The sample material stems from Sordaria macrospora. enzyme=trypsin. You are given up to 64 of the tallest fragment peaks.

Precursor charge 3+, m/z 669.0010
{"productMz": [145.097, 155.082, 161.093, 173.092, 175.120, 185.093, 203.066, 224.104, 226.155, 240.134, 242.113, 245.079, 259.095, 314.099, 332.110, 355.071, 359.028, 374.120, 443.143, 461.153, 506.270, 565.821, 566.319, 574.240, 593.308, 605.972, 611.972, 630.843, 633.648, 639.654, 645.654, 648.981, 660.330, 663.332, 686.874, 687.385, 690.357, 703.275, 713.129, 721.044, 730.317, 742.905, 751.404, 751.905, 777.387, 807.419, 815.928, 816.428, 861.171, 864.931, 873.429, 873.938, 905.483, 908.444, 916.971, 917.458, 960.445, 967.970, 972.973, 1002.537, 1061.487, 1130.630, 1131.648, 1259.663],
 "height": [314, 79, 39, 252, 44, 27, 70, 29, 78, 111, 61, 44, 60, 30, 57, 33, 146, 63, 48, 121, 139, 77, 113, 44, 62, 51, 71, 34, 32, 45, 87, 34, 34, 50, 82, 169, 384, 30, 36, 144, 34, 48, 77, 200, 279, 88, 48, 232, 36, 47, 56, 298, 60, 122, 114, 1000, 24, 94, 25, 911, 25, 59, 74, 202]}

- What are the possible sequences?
  ATSDEEIEKPKSPSPFSR
Confidence in the match: 99%

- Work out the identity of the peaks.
  175.120 is y1 +R, 506.270 is y4 +PFS, 593.308 is y5 +S, 690.357 is y6 +P, 777.387 is y7 +S, 905.483 is y8 +K, 1002.537 is y9 +P, 1130.630 is y10 +K, 565.821 is y10(2+), 1259.663 is y11 +E, 686.874 is y12(2+) +I, 751.404 is y13(2+) +E, 815.928 is y14(2+) +E, 873.429 is y15(2+) +D, 916.971 is y16(2+) +S, 173.092 is b2 +AT, 742.905 is y13-NH3(2+), 807.419 is y14-NH3(2+), 864.931 is y15-NH3(2+), 908.444 is y16-NH3(2+), 155.082 is b2-H2O, 242.113 is b3-H2O, 145.097 is a2, 663.332 is parent-NH3(3+), 185.093 is int SP, 203.066 is int SD, 226.155 is int KP, 245.079 is int DE, 314.099 is int SDE-H2O, 332.110 is int SDE, 374.120 is int DEE, 461.153 is int SDEE